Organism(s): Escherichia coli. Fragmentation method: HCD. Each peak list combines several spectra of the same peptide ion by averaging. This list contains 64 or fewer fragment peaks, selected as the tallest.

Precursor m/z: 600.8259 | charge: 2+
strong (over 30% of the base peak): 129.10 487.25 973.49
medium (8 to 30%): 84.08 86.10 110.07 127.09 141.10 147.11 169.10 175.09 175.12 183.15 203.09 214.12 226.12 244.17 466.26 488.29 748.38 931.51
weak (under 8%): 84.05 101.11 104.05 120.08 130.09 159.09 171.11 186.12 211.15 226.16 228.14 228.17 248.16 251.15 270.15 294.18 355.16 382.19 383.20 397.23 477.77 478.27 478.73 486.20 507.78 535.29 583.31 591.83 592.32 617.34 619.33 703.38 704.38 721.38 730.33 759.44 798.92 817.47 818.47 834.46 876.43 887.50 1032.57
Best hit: APTPLWMKEK
Assignment confidence: 99%
Mods: none | Calculated mass: 1199.6373 Da | Matched intensity: 42% | Bonds covered: 6 of 9 | Protein: Phenylalanine--tRNA ligase beta subunit (pheT, P07395) | Organism: Escherichia coli | Residues whose order the peaks leave open: A1-P2, M7-E9
Assignments: 84.05 -> E-H2O immonium; 84.08 -> K-NH3 immonium; 86.10 -> L/I immonium; 101.11 -> K immonium; 104.05 -> M immonium; 129.10 -> y1-H2O; 130.09 -> y1-NH3; 141.10 -> a2; 147.11 -> y1; 159.09 -> W immonium; 169.10 -> b2; 270.15 -> b3; 397.23 -> internal-PLW; 466.26 -> y7^2+; 507.78 -> y8-H2O^2+; 535.29 -> y4; 591.83 -> prec-H2O^2+; 592.32 -> prec-NH3^2+; 721.38 -> y5; 834.46 -> y6; 931.51 -> y7; 1032.57 -> y8